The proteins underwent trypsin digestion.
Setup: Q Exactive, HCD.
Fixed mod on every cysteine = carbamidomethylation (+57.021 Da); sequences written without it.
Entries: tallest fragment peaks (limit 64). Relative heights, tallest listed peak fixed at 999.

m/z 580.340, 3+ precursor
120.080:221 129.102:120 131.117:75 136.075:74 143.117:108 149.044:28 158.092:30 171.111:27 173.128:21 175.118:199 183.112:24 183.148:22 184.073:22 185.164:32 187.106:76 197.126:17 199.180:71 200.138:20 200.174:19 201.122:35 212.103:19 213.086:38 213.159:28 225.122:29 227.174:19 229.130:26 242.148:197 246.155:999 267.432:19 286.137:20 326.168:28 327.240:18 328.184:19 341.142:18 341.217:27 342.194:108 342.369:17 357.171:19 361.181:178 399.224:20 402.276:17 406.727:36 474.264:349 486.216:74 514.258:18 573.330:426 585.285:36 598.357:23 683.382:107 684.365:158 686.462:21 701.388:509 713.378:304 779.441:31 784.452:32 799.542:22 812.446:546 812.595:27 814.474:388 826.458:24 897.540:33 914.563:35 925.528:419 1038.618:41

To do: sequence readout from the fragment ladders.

Charge 3+ and m/z 580.340 put the neutral mass of the precursor at 1737.998 Da.

Reading from the C-terminal end, the y series starts at water plus a proton (19.018):
y1 175.118: +156.100 = R
y2 246.155: +71.037 = A
y3 361.181: +115.026 = D
y4 474.264: +113.083 = L/I
y5 573.330: +99.066 = V
y6 701.388: +128.058 = Q
y7 814.474: +113.086 = L/I
Gap between the last y ion and the whole peptide (MH+): 924.53 = an unread stretch

For the b series, read from the N-terminus and start from a proton (1.007):
b? 327.240: +326.233 = an unread stretch
b? 598.357: +271.117 = a gap that could be D + R
b? 713.378: +115.021 = D
b? 812.446: +99.068 = V
b? 925.528: +113.082 = L/I
b? 1038.618: +113.090 = L/I

Sequence with mass gaps: [gap 326.233][gap 271.117]DVLLQVLDAR. Read L as L or I.

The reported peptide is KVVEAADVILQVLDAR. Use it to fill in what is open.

326.233 Da is KVV, whose residues add up to 326.232.
271.117 Da is EAA, whose residues add up to 271.117.
The whole peptide comes to 1737.999 Da, against 1737.998 measured.

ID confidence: 99%
Assigned peaks: 175.118 y1, 246.155 y2, 361.181 y3, 474.264 y4, 573.330 y5, 701.388 y6, 814.474 y7, 327.240 b3, 598.357 b6, 713.378 b7, 812.446 b8, 406.727 b8²⁺, 925.528 b9, 1038.618 b10, 158.092 y1-NH3, 229.130 y2-NH3, 683.382 y6-H2O, 684.365 y6-NH3, 342.194 y6-H2O²⁺, 399.224 y7-NH3²⁺, 200.174 a2, 784.452 a8, 897.540 a9, 185.164 VI-CO internal, 199.180 IL-CO internal, 213.159 VI internal, 227.174 IL internal, 242.148 LQ internal, 286.137 ADV internal, 328.184 VVE internal, 341.217 LQV internal